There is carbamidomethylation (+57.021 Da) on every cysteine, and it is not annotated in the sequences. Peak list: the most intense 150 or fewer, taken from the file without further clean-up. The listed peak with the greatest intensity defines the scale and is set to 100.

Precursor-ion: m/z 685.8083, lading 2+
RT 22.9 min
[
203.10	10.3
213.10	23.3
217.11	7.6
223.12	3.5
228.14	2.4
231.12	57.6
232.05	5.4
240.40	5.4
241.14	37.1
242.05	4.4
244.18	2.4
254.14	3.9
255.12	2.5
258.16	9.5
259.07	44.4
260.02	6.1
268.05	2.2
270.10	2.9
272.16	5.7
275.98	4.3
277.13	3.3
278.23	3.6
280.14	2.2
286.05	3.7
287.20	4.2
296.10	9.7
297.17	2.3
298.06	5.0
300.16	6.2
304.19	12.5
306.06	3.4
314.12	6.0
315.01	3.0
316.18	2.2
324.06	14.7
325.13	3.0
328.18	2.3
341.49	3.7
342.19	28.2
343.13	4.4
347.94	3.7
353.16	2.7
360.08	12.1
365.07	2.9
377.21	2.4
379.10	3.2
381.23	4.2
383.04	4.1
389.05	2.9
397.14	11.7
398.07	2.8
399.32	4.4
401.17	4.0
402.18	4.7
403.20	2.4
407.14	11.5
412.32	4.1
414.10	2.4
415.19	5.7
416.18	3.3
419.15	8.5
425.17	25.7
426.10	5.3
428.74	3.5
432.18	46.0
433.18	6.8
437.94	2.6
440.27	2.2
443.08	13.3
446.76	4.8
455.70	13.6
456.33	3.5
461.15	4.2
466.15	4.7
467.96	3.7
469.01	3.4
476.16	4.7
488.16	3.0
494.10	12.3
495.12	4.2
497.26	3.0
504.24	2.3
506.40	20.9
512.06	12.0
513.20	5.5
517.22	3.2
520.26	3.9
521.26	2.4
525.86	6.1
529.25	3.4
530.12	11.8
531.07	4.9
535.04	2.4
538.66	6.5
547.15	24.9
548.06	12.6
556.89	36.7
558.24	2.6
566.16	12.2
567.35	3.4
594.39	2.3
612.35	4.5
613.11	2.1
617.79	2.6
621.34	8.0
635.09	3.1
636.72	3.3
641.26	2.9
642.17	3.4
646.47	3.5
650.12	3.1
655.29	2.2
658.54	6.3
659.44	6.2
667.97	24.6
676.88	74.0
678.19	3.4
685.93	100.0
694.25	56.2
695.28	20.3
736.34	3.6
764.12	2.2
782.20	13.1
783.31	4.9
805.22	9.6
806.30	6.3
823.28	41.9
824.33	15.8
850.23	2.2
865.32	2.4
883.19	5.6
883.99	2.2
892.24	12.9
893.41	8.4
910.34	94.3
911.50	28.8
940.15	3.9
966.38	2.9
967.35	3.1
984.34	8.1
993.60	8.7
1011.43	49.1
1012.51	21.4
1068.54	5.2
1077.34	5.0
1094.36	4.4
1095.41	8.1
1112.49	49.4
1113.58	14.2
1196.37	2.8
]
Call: EETTSEFDREK
How sure: 99%
Modified residues: none
Elemental formula: C56H87N15O25
Calculated mass: 1369.5998 Da
Error: +1.7 ppm
Bond coverage: 9 of 10
Source protein: Chaperonin GroEL (groEL, P28598)
Protein positions: 352-362
Residues the ladder does not order: E10-K11
Fragment annotation:
y2 275.98
y3 432.18
y4 547.15
y5 694.25
y6 823.28
y7 910.34
y7 2+ 455.70
y8 1011.43
y8 2+ 506.40
y9 1112.49
y9 2+ 556.89
y10 2+ 621.34
b2 259.07
b3 360.08
b4 461.15
b9 1095.41
y2-H2O 258.16
y3-NH3 415.19
b3-H2O 342.19
b4-H2O 443.08
b5-H2O 530.12
b9-H2O 1077.34
a2 231.12
parent-H2O 2+ 676.88
b5-H2O isotope 531.07
y5 isotope 695.28
y7 isotope 911.50
y8 isotope 1012.51
y9 isotope 1113.58

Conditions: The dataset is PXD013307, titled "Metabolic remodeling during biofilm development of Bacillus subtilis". The sample comes from Bacillus subtilis subsp. subtilis NCIB 3610 = ATCC 6051 = DSM 10. Conditions of this sample: strain: NCIB 3610; material: pellicle biofilm cells; time: 32 h. Enzymatic digestion was performed using trypsin. The peptide ions were fragmented by HCD. MS2 resolution: low (0.5 m/z tolerance).